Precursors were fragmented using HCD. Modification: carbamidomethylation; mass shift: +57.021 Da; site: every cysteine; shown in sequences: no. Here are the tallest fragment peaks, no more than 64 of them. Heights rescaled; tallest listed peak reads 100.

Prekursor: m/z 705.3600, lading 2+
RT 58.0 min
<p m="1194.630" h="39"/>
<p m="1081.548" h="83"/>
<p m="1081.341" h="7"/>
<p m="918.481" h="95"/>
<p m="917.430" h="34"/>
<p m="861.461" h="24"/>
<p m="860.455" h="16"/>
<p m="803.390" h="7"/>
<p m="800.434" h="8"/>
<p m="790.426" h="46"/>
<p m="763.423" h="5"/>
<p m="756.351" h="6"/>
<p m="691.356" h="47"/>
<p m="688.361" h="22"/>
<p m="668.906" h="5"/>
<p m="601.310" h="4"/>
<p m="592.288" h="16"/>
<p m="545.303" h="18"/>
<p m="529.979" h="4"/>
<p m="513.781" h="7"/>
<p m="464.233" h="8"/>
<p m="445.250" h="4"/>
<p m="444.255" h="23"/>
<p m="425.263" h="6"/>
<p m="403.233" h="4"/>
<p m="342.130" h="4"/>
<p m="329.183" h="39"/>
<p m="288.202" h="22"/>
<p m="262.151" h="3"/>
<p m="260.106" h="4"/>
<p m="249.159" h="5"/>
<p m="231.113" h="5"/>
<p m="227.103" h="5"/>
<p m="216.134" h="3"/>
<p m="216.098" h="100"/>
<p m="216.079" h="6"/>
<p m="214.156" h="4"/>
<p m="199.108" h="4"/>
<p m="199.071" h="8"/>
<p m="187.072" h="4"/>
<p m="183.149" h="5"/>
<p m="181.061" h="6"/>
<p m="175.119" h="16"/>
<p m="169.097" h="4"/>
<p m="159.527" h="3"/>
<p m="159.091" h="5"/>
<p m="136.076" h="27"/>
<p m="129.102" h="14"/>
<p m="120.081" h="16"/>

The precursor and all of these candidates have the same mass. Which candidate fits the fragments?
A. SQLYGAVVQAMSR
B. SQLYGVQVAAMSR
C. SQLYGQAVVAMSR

A fits best. Matched b and y ion counts: 12 for A, 9 for B and 9 for C.

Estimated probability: 90%
Interpreted peaks: 175.119 (y1) | 262.151 (y2) | 464.233 (y4) | 592.288 (y5) | 691.356 (y6) | 790.426 (y7) | 861.461 (y8) | 918.481 (y9) | 1081.548 (y10) | 1194.630 (y11) | 216.098 (b2) | 329.183 (b3) | 199.071 (b2-NH3) | 800.434 (b8-H2O) | 136.076 (Imm-Y)